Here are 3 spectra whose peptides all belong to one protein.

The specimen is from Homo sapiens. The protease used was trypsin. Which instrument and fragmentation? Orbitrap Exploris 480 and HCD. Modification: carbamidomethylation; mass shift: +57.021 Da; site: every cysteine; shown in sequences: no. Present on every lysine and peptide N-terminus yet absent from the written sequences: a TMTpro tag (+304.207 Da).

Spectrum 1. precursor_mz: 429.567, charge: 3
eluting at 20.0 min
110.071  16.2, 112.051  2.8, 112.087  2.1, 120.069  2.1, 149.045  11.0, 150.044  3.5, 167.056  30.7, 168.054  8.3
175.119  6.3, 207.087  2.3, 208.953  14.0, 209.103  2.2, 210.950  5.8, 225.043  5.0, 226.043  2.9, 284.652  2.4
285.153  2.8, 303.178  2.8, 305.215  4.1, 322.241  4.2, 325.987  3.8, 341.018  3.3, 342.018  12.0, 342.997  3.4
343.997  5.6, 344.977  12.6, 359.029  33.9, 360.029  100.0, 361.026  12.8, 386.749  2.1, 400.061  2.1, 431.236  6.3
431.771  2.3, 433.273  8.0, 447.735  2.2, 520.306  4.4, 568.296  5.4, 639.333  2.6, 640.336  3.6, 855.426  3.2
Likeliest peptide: QSQAHQQR
Confidence: 99%
Fragment assignments: imm H at 110.07, b(1) at 433.27, y(3) at 431.24, y(1) at 175.12, y(4) at 568.30, b(2) at 520.31, cleaved tag at 305.22, y(2) at 303.18, y(5) at 639.33, y(4)^2 at 284.65, imm R-17 at 112.09

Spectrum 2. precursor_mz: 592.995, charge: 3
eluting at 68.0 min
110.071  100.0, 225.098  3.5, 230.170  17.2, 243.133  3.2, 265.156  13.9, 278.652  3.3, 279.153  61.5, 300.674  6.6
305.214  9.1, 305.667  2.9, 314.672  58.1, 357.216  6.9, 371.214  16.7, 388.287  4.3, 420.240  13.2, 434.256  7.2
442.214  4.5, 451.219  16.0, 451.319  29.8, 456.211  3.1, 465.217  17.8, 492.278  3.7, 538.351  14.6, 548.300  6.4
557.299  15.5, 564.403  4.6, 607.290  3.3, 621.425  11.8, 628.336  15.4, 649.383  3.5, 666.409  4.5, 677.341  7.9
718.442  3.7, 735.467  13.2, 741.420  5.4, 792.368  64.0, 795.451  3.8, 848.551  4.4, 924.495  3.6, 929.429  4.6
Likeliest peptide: ENEDHLNGLK
Confidence: 99%
Fragment assignments: imm H at 110.07, b(4) at 792.37, y(1) at 451.32, b(5)^2 at 465.22, y(4) at 735.47, y(3) at 621.43, cleaved tag at 305.21, b(3) at 677.34, b(1) at 434.26, b(2) at 548.30, y(2) at 564.40, b(5) at 929.43, y(5) at 848.55, y(4)-17 at 718.44, b(8)^2 at 607.29, b(5)-18^2 at 456.21

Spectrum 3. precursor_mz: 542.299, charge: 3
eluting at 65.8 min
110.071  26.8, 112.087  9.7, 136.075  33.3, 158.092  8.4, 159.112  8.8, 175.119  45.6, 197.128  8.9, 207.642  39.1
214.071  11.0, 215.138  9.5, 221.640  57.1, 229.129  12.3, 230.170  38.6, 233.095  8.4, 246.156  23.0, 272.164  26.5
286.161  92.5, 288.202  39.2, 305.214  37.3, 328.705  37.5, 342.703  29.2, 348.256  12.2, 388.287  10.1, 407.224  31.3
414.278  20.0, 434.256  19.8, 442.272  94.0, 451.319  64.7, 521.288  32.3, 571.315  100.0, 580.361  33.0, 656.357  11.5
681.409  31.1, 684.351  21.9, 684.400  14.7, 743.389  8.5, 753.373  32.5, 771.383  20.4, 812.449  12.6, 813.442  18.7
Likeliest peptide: HEIEMTEK
Confidence: 99%
Fragment assignments: b(2) at 571.32, b(1) at 442.27, b(2)^2 at 286.16, y(1) at 451.32, b(1)^2 at 221.64, cleaved tag at 305.21, y(2) at 580.36, b(4)^2 at 407.22, y(3) at 681.41, b(3)^2 at 342.70, imm H at 110.07, a(1) at 414.28, b(4) at 813.44, b(3) at 684.40, y(4) at 812.45, internal MT at 233.10

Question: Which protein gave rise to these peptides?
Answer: Laminin subunit alpha-2 (LAMA2, P24043).